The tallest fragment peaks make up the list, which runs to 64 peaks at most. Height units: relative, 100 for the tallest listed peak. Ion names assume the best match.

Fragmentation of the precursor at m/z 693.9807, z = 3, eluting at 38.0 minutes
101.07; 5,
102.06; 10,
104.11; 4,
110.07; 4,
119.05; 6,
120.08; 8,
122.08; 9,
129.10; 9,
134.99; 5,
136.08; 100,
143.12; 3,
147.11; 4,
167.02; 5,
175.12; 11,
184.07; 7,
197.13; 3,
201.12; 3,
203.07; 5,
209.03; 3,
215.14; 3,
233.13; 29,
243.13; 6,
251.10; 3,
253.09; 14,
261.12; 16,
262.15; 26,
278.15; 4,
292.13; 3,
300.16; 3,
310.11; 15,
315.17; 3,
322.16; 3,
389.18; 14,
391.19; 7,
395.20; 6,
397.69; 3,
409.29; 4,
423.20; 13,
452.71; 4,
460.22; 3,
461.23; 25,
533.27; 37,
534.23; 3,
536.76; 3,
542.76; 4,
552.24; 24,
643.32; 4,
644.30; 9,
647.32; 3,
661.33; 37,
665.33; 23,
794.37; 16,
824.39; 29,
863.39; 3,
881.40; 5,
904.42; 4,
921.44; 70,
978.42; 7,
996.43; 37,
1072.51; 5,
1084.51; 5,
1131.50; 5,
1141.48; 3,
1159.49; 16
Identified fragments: 101.07 = Imm-Q; 102.06 = Imm-E; 110.07 = Imm-H; 136.08 = Imm-Y; 175.12 = y_1; 203.07 = internal-SD; 215.14 = internal-IE-CO; 233.13 = internal-YP-CO; 243.13 = internal-IE; 253.09 = b_2; 261.12 = internal-YP; 262.15 = y_2; 292.13 = internal-YQ; 300.16 = internal-GIE; 310.11 = b_3; 322.16 = y_6-H2O++; 389.18 = internal-PYQ; 391.19 = y_3; 395.20 = a_4; 397.69 = b_7++; 423.20 = b_4; 452.71 = y_8-NH3++; 460.22 = internal-PYQA; 461.23 = y_8++; 533.27 = y_5; 534.23 = b_5-H2O; 542.76 = y_9++; 552.24 = b_5; 643.32 = y_6-H2O; 644.30 = y_6-NH3; 647.32 = b_6-H2O; 661.33 = y_6; 665.33 = b_6; 794.37 = b_7; 824.39 = y_7; 863.39 = b_8-H2O; 881.40 = b_8; 904.42 = y_8-NH3; 921.44 = y_8; 978.42 = b_9-H2O; 996.43 = b_9; 1084.51 = y_9; 1131.50 = a_10; 1141.48 = b_10-H2O; 1159.49 = b_10
What it could be:
1. DHGIELESDYPYQAAESR | 0.99
Modified residues: none
Elemental formula: C89H130N24O34
Monoisotopic mass: 2078.9181 Da
Share of listed intensity explained: 88%
Residues whose order the peaks leave open: D1-H2

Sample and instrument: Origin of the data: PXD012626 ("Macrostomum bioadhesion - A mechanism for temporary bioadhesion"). The sample was obtained from Macrostomum lignano. Proteins were subjected to digestion with trypsin. For these measurements the instrument was Q Exactive and fragmentation was done by HCD.